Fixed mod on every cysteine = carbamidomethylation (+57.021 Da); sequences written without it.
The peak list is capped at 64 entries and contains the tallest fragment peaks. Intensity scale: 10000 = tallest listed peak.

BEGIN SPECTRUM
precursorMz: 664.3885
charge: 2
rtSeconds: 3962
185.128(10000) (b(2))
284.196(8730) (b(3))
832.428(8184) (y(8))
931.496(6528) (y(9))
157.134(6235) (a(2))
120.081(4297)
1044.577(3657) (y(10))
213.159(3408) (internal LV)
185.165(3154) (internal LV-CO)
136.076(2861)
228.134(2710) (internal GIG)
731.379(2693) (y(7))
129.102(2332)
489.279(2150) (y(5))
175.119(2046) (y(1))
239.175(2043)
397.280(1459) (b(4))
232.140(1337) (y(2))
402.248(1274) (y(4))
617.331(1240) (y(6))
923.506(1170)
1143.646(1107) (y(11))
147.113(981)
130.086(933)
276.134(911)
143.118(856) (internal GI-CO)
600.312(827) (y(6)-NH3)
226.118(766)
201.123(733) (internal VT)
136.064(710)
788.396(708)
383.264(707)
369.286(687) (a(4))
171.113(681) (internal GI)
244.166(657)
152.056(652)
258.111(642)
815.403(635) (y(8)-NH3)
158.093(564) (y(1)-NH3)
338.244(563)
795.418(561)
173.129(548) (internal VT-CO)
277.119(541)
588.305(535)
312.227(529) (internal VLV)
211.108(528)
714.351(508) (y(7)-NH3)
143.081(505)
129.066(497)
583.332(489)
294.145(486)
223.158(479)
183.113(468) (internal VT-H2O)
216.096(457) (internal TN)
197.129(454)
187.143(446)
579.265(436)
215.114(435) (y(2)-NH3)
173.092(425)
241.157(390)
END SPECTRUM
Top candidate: ALVLVTNQSGIGR (prob. 0.99)
Modified residues: none
Calculated mass: 1326.7619 Da
Bonds covered: 10 of 12
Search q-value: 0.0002
Taxon: Proteus mirabilis
Order not shown by the fragments: A1-L2, G10-I11

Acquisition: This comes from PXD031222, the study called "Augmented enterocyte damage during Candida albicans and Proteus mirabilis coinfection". The study covers Candida albicans and Proteus mirabilis HI4320. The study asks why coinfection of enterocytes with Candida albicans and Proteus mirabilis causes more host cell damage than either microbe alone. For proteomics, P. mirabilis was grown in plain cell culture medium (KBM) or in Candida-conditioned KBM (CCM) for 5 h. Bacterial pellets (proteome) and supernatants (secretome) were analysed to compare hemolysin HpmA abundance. Conditions of this sample: strain: HI4320; medium: KBM cell culture medium; treatment: none (unconditioned medium); time: 5 h. The peptides result from digestion with trypsin. MS instrument: Q Exactive HF.